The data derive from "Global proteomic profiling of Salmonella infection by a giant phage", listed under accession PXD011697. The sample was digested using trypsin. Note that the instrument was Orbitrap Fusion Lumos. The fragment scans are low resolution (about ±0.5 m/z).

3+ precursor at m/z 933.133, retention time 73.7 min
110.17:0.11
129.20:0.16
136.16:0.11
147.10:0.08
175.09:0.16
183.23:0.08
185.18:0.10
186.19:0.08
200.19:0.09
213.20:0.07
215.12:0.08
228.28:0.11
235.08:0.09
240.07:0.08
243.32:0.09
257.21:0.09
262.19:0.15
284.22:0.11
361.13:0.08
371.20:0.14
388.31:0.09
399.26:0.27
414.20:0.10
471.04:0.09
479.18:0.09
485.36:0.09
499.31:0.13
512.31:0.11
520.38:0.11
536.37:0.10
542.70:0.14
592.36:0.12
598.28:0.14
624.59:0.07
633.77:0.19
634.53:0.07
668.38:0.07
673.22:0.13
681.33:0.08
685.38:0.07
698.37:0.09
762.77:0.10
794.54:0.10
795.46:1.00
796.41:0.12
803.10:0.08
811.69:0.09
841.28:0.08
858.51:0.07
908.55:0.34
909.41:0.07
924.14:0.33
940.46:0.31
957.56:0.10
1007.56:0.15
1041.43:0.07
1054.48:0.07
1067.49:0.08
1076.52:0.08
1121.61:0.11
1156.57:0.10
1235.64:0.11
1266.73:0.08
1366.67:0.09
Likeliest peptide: IVGIHTEGPYQAIYVDTPGLHMEEK
Chance of being right: 90%
Could also be: none close
PTMs: none
Molecular formula: C126H193N31O39S
Theoretical neutral mass: 2796.3793 Da
Intensity explained: 26%
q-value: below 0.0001
Observed mass: 2796.377 Da
Labelled peaks: 940.46: y8, 633.77: b12++, 129.20: y1-H2O, 598.28: b11++, 673.22: y5, 520.38: b5, 110.17: immonium H, 136.16: immonium Y, 185.18: a2, 536.37: y4, 1156.57: y10, 471.04: y8++, 147.10: y1, 681.33: b13-H2O++, 1266.73: b12, 1067.49: b10, 213.20: b2, 1041.43: y9